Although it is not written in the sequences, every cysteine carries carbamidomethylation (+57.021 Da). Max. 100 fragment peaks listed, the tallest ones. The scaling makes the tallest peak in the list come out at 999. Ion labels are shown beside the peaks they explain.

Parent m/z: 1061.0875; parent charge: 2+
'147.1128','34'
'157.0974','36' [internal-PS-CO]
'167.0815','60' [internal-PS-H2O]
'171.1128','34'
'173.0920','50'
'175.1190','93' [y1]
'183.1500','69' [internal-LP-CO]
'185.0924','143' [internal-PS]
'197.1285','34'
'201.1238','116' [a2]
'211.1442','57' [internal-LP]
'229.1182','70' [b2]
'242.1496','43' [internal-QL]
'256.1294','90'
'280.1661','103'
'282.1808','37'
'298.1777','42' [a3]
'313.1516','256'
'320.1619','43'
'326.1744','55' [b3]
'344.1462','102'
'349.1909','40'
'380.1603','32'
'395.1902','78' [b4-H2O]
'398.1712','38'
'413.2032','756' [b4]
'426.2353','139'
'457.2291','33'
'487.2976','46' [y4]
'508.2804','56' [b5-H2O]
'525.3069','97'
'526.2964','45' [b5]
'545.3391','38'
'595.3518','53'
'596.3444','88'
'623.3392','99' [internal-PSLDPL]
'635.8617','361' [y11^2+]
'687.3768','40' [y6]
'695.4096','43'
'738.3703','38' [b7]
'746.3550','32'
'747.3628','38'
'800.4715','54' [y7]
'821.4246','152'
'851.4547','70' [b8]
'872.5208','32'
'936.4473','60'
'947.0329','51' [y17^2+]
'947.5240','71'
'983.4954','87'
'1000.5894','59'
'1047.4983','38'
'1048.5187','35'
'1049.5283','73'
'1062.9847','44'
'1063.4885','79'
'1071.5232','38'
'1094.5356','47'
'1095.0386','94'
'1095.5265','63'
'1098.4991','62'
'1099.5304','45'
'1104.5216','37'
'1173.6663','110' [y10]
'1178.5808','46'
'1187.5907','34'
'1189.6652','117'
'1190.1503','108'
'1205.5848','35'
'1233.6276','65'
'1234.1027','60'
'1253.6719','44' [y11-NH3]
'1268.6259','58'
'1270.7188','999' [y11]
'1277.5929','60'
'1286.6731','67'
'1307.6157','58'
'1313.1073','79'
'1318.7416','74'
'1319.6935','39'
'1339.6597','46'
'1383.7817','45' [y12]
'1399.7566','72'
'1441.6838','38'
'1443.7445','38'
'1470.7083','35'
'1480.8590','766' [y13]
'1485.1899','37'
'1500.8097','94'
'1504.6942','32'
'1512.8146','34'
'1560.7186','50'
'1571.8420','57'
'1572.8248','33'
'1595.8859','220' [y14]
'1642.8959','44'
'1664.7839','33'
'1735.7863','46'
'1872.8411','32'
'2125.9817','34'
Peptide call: DLPSLDPLPPYILAEAQLR (prob. 0.99)
Elemental formula: C98H157N23O29
Calculated mass: 2120.1518 Da
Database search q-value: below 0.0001
Protein's organism: Homo sapiens
Stretches of unproven order: D1-L2, P10-I12, A14-E15, A16-L18

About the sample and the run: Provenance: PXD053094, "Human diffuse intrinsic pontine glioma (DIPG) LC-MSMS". The sample comes from Homo sapiens. Recorded for this sample: material: anti-Flag immunoprecipitate from whole-cell lysate; extract: Flag affinity pull-down, SDS-PAGE gel bands. Protease for the digest: trypsin. Acquired on Q Exactive HF with HCD.